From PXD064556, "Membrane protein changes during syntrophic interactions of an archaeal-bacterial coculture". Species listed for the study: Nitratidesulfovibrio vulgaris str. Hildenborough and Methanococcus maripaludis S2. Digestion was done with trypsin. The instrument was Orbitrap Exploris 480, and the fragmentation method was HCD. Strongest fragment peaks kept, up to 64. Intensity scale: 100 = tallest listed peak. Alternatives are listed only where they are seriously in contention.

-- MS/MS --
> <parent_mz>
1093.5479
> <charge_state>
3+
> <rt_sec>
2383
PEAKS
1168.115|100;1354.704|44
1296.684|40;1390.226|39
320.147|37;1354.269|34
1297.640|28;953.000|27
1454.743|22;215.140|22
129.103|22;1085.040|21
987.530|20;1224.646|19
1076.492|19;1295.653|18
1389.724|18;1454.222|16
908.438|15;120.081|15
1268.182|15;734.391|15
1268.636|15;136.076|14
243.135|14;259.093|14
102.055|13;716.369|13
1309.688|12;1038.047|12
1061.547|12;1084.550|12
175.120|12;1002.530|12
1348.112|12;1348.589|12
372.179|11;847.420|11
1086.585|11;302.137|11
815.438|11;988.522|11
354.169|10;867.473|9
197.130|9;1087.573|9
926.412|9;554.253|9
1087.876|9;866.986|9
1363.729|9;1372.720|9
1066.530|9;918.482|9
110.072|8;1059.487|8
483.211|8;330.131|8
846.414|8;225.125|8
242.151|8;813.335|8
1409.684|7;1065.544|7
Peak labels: y1 +R (175.120), y6 (716.369), y7 +V (815.438), y9 +TA (987.530), y10 +V (1086.585), y15++ (866.986), y17++ +GD (953.000), y18++ +V (1002.530), y19++ +A (1038.047), y21++ +PY (1168.115), y22++ +L (1224.646), y23++ +S (1268.182), y24++ +G (1296.684), y26++ +AD (1389.724), y27++ +E (1454.222), b2 +EL (243.135), b3 +E (372.179), b2-H2O (225.125), b3-H2O (354.169), b4-H2O (483.211), b5-H2O (554.253), b8-H2O (813.335), b9-H2O (926.412), a1 (102.055), a2 (215.140), precursor-NH3+++ (1087.876), int(EE) (259.093), int(EEA) (330.131), imm Y (136.076), y26++ isotope (1390.226)
Best hit: ELEEADGSLPYAVGDRVDLYVTAVNGQEIR - 99%
Calculated monoisotopic mass: 3277.6103 Da; Mass error: +3.5 ppm; Intensity explained: 51%; Backbone bonds with an ion: 16 of 29; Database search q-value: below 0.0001; Source protein: Ribosomal protein S1, putative (DVU_1469, Q72C15); Location: 65-94; Neutral mass: 3277.622 Da; Order taken from the database: E1-L2, A5-D6, P10-Y11, G14-D15, R16-Y20, T22-A23, N25-I29